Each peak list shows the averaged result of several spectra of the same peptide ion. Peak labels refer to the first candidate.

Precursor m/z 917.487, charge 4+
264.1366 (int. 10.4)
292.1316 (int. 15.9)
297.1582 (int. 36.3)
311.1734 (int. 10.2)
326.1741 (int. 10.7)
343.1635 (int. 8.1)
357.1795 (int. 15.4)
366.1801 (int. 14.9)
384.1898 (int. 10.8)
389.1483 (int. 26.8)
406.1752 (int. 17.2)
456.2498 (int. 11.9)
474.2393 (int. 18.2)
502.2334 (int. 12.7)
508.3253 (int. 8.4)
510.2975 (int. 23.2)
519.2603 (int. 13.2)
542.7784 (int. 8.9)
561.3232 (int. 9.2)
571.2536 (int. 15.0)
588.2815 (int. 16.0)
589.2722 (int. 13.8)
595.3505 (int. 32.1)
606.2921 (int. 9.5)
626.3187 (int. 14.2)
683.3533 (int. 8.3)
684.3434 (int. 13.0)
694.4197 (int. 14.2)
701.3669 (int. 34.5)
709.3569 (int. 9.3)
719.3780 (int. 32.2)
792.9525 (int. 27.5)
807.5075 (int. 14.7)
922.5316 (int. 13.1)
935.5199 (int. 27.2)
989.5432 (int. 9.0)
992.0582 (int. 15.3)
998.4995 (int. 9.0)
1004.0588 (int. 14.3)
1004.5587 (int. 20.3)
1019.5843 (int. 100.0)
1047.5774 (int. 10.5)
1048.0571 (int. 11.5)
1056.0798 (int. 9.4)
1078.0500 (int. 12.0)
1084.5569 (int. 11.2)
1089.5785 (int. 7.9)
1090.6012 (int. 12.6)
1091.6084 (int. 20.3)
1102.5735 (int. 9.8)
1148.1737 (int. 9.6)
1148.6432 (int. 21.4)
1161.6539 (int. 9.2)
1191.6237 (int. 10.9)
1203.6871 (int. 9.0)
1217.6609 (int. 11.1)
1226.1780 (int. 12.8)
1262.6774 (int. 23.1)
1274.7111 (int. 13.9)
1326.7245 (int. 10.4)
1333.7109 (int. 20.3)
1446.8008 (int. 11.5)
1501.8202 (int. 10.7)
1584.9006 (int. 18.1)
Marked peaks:
y5: 595.3505
y6 +V: 694.4197
y7 +L: 807.5075
y8 +D: 922.5316
y9 +P: 1019.5843
y9++: 510.2975
y18++: 1004.5587
y24++: 1326.7245
b2 +QY: 292.1316
b3 +N: 406.1752
b4 +I: 519.2603
b5 +S: 606.2921
b6 +L: 719.3780
b10: 1102.5735
y22-H2O++: 1217.6609
b3-NH3: 389.1483
b4-NH3: 502.2334
b5-H2O: 588.2815
b5-NH3: 589.2722
b6-H2O: 701.3669
b9-NH3: 998.4995
b10-H2O: 1084.5569
a2: 264.1366
int. PAQ: 297.1582
int. PDL: 326.1741
int. PAQS: 384.1898
int. PHVQV: 561.3232
int. PAQSLE: 626.3187
Proposed peptides:
1. QYNISLPAQSLETLTPHVQVIAN[+0.9840]EPDLVSFLTK (65%)
2. QYNISLPAQSLETLTPHVQ[+0.9840]VIANEPDLVSFLTK (15%)
3. QYNISLPAQ[+0.9840]SLETLTPHVQVIANEPDLVSFLTK (5%)

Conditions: Source organism: Escherichia coli. For these spectra the fragmentation method was HCD.